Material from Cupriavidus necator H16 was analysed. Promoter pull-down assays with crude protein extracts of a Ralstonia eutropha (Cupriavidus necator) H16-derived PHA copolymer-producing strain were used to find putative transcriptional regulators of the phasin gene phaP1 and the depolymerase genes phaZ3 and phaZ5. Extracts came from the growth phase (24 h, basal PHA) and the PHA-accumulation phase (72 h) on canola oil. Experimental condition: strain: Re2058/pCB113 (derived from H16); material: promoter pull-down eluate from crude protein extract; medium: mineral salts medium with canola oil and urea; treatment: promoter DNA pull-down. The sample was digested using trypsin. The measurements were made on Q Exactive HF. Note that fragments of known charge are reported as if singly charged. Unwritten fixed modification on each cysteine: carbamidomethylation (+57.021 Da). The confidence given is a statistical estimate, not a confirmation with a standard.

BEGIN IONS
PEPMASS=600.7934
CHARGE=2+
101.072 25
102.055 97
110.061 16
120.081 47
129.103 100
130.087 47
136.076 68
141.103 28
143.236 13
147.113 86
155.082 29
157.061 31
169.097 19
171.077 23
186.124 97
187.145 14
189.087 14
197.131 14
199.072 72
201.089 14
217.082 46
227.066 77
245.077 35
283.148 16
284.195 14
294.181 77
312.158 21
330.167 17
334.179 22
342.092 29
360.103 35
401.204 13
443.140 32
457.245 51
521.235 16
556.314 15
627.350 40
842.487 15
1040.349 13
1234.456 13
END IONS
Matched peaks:
  102.055 a1
  120.081 Imm-F
  129.103 y1-18
  130.087 y1-17
  136.076 Imm-Y
  147.113 y1
  217.082 a2
  227.066 b2-18
  245.077 b2
  284.195 int IAV
  294.181 y2
  312.158 int DTI-18
  330.167 int DTI
  334.179 int AVY
  342.092 b3-18
  360.103 b3
  401.204 int DTIA
  443.140 b4-18
  457.245 y3
  556.314 y4
  627.350 y5
Ranking: {"[Acetyl]-SDDTIAVYFK": 0.85}
Formula: C55H81N11O19
Theoretical neutral mass: 1199.5710 Da
Bonds covered: 7 of 9
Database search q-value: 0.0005
Residues the ladder does not order: S1-D2, T4-I5